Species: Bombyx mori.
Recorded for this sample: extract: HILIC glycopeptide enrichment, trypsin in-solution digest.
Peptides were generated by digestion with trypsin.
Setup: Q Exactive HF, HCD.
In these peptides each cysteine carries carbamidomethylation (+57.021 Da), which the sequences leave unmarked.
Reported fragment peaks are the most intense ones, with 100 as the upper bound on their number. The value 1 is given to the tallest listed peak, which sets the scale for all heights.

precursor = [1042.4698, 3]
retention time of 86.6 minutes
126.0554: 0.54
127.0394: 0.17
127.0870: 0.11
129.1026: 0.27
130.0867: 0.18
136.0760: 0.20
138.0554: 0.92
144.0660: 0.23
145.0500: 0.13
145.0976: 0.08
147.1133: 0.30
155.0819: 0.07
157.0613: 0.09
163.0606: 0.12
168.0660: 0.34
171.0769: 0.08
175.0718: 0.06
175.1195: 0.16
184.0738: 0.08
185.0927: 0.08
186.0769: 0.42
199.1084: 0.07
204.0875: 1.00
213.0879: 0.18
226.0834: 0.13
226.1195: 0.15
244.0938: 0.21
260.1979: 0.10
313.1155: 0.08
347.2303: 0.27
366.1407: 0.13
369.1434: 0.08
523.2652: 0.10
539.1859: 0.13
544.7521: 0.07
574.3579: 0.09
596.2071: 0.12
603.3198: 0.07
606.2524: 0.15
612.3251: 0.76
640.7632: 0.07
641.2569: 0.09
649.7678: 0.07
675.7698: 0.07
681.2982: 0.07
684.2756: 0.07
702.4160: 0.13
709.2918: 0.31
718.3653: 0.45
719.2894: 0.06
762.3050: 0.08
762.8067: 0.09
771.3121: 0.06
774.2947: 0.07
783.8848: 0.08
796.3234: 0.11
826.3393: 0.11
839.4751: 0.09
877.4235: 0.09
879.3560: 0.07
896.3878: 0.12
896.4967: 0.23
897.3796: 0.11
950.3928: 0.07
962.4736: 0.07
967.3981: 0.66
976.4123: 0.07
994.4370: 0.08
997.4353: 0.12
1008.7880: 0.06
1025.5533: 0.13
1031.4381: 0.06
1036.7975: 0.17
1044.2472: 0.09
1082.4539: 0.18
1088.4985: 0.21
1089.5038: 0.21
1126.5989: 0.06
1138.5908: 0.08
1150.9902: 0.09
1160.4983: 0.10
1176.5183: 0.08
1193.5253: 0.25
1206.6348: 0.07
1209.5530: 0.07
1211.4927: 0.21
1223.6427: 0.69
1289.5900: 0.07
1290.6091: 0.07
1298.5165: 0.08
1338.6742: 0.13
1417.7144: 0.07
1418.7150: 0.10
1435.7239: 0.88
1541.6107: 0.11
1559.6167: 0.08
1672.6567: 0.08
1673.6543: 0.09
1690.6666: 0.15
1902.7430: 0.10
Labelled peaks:
* 147.1133 = y1
* 260.1979 = y2
* 347.2303 = y3
* 574.3579 = y5
* 702.4160 = y6
* 839.4751 = y7
* 896.4967 = y8
* 1126.5989 = y10
* 1223.6427 = y11
* 612.3251 = y11 2+
* 1338.6742 = y12
* 1435.7239 = y13
* 718.3653 = y13 2+
* 783.8848 = y14 2+
* 539.1859 = b6
* 596.2071 = b7
* 709.2918 = b8
* 796.3234 = b9
* 897.3796 = b10
* 1082.4539 = b12
* 1211.4927 = b13
* 606.2524 = b13 2+
* 649.7678 = b14 2+
* 1559.6167 = b17
* 1690.6666 = b18
* 1902.7430 = b20
* 129.1026 = y1-H2O
* 130.0867 = y1-NH3
* 603.3198 = y11-H2O 2+
* 1417.7144 = y13-H2O
* 879.3560 = b10-H2O
* 950.3928 = b11-H2O
* 640.7632 = b14-H2O 2+
* 641.2569 = b14-NH3 2+
* 684.2756 = b15-H2O 2+
* 1541.6107 = b17-H2O
* 771.3121 = b17-H2O 2+
* 1672.6567 = b18-H2O
* 1673.6543 = b18-NH3
* 681.2982 = a8
* 1036.7975 = precursor-NH3 3+
* 157.0613 = internal SS-H2O
* 175.0718 = internal SS
* 185.0927 = internal PD-CO
* 199.1084 = internal PT
* 213.0879 = internal PD
* 226.0834 = internal NE-H2O
* 244.0938 = internal NE
* 1418.7150 = y13-H2O isotope
Putative peptide: GGDGDHGISTANESSSSMPDPTEGHQNISLK
Certainty: 0.99
Calculated monoisotopic mass: 3124.3640 Da; Precursor error: +7.5 ppm; Backbone bonds with an ion: 20 of 30; Protein: Glycylpeptide N-tetradecanoyltransferase (101735807, A0A8R2AJZ5); Protein positions: 32-62; Protein's organism: Bombyx mori; Measured neutral mass: 3124.388 Da; Residues the ladder does not order: G1-H6, A11-N12, T22-E23, N27-I28
Probable second peptide in the scan: YGGEYQQPAAQPPGDDYEYTGGSGDGYQR (3+, m/z 1042.77): y1 175.1195, y4 523.2652, b7 826.3393, y9 896.3878, y10 997.4353, y11 1160.4983, b11 1193.5253